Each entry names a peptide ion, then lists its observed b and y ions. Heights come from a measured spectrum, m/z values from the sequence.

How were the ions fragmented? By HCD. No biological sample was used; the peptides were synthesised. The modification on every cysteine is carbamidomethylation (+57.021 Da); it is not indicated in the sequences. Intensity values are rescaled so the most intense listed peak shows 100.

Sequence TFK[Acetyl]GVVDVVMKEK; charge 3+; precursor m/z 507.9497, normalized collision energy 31
147.113 = 29.00 y1; 249.123 = 24.00 b2; 276.155 = 21.00 y2; 317.683 = 13.00 y5++; 367.217 = 11.00 y6++;
404.250 = 35.01 y3; 419.229 = 27.00 b3; 424.731 = 6.00 y7++; 474.265 = 45.00 y8++; 476.250 = 21.00 b4;
523.799 = 3.00 y9++; 535.291 = 98.00 y4; 552.310 = 50.00 y10++; 575.319 = 37.99 b5; 634.359 = 89.99 y5;
637.363 = 100.00 y11++; 674.387 = 10.00 b6; 710.897 = 6.00 y12++; 733.428 = 37.01 y6; 789.414 = 28.00 b7;
848.455 = 79.98 y7; 888.483 = 4.00 b8; 947.523 = 50.98 y8; 1046.591 = 10.00 y9; 1103.613 = 27.00 y10

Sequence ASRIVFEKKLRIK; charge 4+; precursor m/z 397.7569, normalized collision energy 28
147.113 = 4.00 y1; 159.076 = 1.00 b2; 214.634 = 2.00 b4++; 260.197 = 2.00 y2; 262.529 = 2.00 y6+++;
264.169 = 3.00 b5++; 315.178 = 11.00 b3; 329.242 = 7.00 y5++; 354.566 = 8.00 y8+++; 387.589 = 1.00 y9+++;
393.290 = 22.00 y6++; 416.298 = 3.00 y3; 428.262 = 21.00 b4; 443.610 = 2.00 b11+++; 457.811 = 12.00 y7++;
477.317 = 8.00 y11+++; 481.305 = 1.00 b12+++; 506.328 = 100.00 y12+++; 527.330 = 15.00 b5; 529.382 = 14.00 y4;
531.345 = 56.98 y8++; 580.879 = 7.00 y9++; 637.421 = 1.00 y10++; 657.477 = 13.00 y5; 674.398 = 2.00 b6;
785.572 = 4.00 y6; 803.441 = 1.00 b7

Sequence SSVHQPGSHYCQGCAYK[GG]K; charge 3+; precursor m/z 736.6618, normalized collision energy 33
147.113 = 5.00 y1; 175.071 = 4.00 b2; 389.251 = 35.01 y2; 411.199 = 32.01 b4; 459.215 = 18.99 b9++;
539.257 = 46.00 b5; 540.747 = 8.00 b10++; 552.314 = 12.00 y3; 620.762 = 6.00 b11++; 623.351 = 9.00 y4;
646.282 = 9.00 y9++; 684.791 = 6.00 b12++; 714.811 = 9.00 y10++; 780.363 = 8.00 b8; 783.382 = 7.00 y5;
828.836 = 5.00 b15++; 835.364 = 100.00 y13++; 840.403 = 25.00 y6; 899.393 = 9.00 y14++; 917.422 = 13.00 b9;
967.923 = 15.00 y15++; 1128.492 = 20.00 y8; 1291.556 = 17.00 y9

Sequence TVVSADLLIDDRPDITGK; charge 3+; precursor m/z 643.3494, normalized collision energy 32
147.113 = 11.00 y1; 201.123 = 100.00 b2; 204.134 = 18.01 y2; 300.192 = 9.00 b3; 305.182 = 18.99 y3;
393.727 = 1.00 y7++; 418.266 = 13.00 y4; 451.241 = 5.00 y8++; 458.261 = 8.00 b5; 508.754 = 3.00 y9++;
565.296 = 8.00 y10++; 621.838 = 13.00 y11++; 630.346 = 8.00 y6; 678.380 = 21.00 y12++; 735.894 = 18.01 y13++;
771.412 = 23.00 y14++; 786.447 = 15.00 y7; 814.928 = 60.01 y15++; 864.462 = 66.02 y16++; 901.474 = 22.00 y8;
913.997 = 1.00 y17++; 1016.501 = 30.00 y9; 1129.585 = 38.99 y10; 1242.669 = 23.00 y11; 1355.753 = 4.00 y12;
1470.780 = 3.00 y13; 1541.817 = 2.00 y14

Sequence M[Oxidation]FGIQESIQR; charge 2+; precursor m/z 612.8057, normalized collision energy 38
175.119 = 37.01 y1; 295.111 = 74.02 b2; 303.178 = 18.01 y2; 352.133 = 52.00 b3; 416.262 = 10.00 y3;
465.217 = 3.00 b4; 503.294 = 54.98 y4; 632.336 = 52.00 y5; 760.395 = 96.00 y6; 873.479 = 30.00 y7;
930.500 = 100.00 y8; 1077.569 = 20.00 y9

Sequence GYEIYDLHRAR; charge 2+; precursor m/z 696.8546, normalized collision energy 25
175.119 = 26.00 y1; 221.092 = 8.00 b2; 246.156 = 8.00 y2; 326.704 = 100.00 y5++; 350.135 = 36.01 b3;
402.257 = 5.00 y3; 463.219 = 18.99 b4; 465.749 = 7.00 y7++; 522.291 = 70.02 y8++; 586.812 = 14.00 y9++;
652.400 = 87.01 y5; 668.344 = 6.00 y10++; 741.309 = 27.00 b6; 767.427 = 7.00 y6; 930.490 = 9.00 y7;
1147.553 = 6.00 b9; 1218.590 = 24.00 b10

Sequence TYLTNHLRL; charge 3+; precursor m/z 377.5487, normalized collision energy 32
132.102 = 4.00 y1; 265.118 = 9.00 b2; 269.677 = 36.01 y4++; 288.203 = 39.99 y2; 326.698 = 29.00 y5++;
377.222 = 60.01 y6++; 401.287 = 58.98 y3; 433.764 = 23.00 y7++; 515.296 = 3.00 y8++; 538.346 = 62.01 y4;
652.389 = 75.98 y5; 753.437 = 100.00 y6; 866.521 = 11.00 y7

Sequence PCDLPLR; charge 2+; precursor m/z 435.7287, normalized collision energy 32
175.119 = 25.00 y1; 258.091 = 16.00 b2; 288.203 = 2.00 y2; 373.118 = 17.00 b3; 385.256 = 26.00 y3;
387.202 = 4.00 y6++; 486.202 = 7.00 b4; 498.340 = 52.00 y4; 583.254 = 2.00 b5; 613.367 = 50.00 y5;
773.397 = 100.00 y6

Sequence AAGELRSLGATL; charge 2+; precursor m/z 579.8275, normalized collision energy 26
132.102 = 21.34 y1; 143.081 = 21.34 b2; 200.103 = 8.00 b3; 233.150 = 100.00 y2; 304.187 = 4.00 y3;
329.146 = 14.66 b4; 361.208 = 6.67 y4; 428.238 = 12.00 b9++; 463.756 = 26.66 b10++; 508.790 = 6.67 y10++;
514.280 = 50.68 b11++; 544.309 = 9.33 y11++; 561.324 = 2.67 y6; 598.331 = 9.33 b6; 685.363 = 5.33 b7;
717.425 = 16.00 y7; 798.447 = 49.34 b8; 830.509 = 20.00 y8; 855.468 = 21.34 b9; 926.505 = 96.00 b10;
959.552 = 5.33 y9; 1016.573 = 34.67 y10; 1027.553 = 29.32 b11

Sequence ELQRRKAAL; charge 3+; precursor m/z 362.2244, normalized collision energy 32
132.102 = 98.58 y1; 203.139 = 15.49 y2; 243.134 = 4.23 b2; 274.176 = 2.82 y3; 342.201 = 18.31 b5++;
406.248 = 63.38 b6++; 421.770 = 81.69 y7++; 441.767 = 85.94 b7++; 477.286 = 100.00 b8++; 478.312 = 54.93 y8++;
527.294 = 5.63 b4; 558.372 = 2.82 y5; 683.395 = 11.27 b5; 882.527 = 2.82 b7

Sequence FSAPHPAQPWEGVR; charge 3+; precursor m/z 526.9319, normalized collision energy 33
175.119 = 13.00 y1; 270.632 = 2.00 b5++; 331.209 = 30.00 y3; 354.677 = 5.00 b7++; 372.195 = 34.01 y6++;
418.706 = 6.00 b8++; 460.251 = 37.99 y4; 467.233 = 2.00 b9++; 520.270 = 14.00 y9++; 540.257 = 10.00 b5;
588.799 = 27.00 y10++; 637.325 = 26.00 y11++; 646.331 = 27.00 y5; 672.844 = 16.00 y12++; 708.346 = 14.00 b7;
716.360 = 47.00 y13++; 743.383 = 79.98 y6; 836.405 = 21.00 b8; 871.442 = 11.00 y7; 933.458 = 2.00 b9;
942.479 = 11.00 y8; 1039.532 = 100.00 y9; 1176.591 = 6.00 y10

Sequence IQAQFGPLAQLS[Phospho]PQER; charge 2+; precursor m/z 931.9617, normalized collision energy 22
175.119 = 17.00 y1; 242.150 = 34.01 b2; 304.162 = 5.00 y2; 313.187 = 18.99 b3; 441.246 = 37.01 b4;
529.273 = 46.00 y4; 588.314 = 45.00 b5; 645.336 = 26.00 b6; 696.271 = 43.99 y5; 711.842 = 13.00 y12++;
775.872 = 30.00 y13++; 809.355 = 31.01 y6; 811.390 = 100.00 y14++; 855.472 = 18.01 b8; 875.420 = 9.00 y15++;
926.509 = 37.99 b9; 937.414 = 29.00 y7; 1008.451 = 37.01 y8; 1054.568 = 23.00 b10; 1167.652 = 26.00 b11;
1218.588 = 56.01 y10; 1275.609 = 91.99 y11; 1334.650 = 5.00 b12; 1422.678 = 37.01 y12; 1621.773 = 8.00 y14

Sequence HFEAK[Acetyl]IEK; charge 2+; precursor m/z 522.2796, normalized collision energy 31
147.113 = 40.99 y1; 276.155 = 25.00 y2; 285.135 = 64.99 b2; 328.164 = 16.00 b5++; 389.239 = 18.01 y3;
414.177 = 10.00 b3; 485.214 = 10.00 b4; 559.345 = 10.00 y4; 630.382 = 26.00 y5; 655.320 = 62.99 b5;
759.425 = 71.00 y6; 768.404 = 33.01 b6; 897.446 = 24.00 b7; 906.493 = 100.00 y7

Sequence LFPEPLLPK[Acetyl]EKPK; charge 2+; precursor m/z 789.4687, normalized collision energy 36
147.113 = 2.00 y1; 244.166 = 12.00 y2; 261.160 = 8.00 b2; 372.261 = 7.00 y3; 384.734 = 8.00 y6++;
441.276 = 6.00 y7++; 501.303 = 4.00 y4; 546.345 = 25.00 y9++; 659.392 = 2.00 y11++; 671.409 = 4.00 y5;
768.461 = 100.00 y6; 881.545 = 26.00 y7; 994.630 = 8.00 y8; 1091.682 = 50.00 y9; 1220.725 = 3.00 y10;
1317.778 = 8.00 y11